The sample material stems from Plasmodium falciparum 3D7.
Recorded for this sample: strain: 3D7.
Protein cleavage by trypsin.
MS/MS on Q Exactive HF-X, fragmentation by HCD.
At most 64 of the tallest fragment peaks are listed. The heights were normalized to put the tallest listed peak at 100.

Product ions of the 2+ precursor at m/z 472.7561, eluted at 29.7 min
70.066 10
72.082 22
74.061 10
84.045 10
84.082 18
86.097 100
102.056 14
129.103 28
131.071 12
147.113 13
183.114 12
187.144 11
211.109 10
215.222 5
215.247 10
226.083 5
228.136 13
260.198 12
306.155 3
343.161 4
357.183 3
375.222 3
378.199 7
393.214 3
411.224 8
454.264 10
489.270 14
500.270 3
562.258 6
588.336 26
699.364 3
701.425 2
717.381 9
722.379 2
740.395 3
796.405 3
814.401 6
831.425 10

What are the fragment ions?
72.082: immonium V
84.045: immonium E-H2O
84.082: immonium K-NH3
86.097: immonium L/I
102.056: immonium E
129.103: y1-H2O
147.113: y1
211.109: b2-NH3
228.136: b2
260.198: y2
343.161: internal-NEV
357.183: b3
375.222: y3
489.270: y4
588.336: y5
699.364: y6-H2O
717.381: y6
814.401: y7-NH3
831.425: y7

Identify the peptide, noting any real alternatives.
LNEVNDLK
Certainty: 0.99

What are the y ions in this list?
y1, y2, y3, y4, y5, y6 and y7.

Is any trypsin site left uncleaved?
None present.

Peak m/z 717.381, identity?
That peak, m/z 717.381, is y6: the last 6 residues (EVNDLK), charge 1+.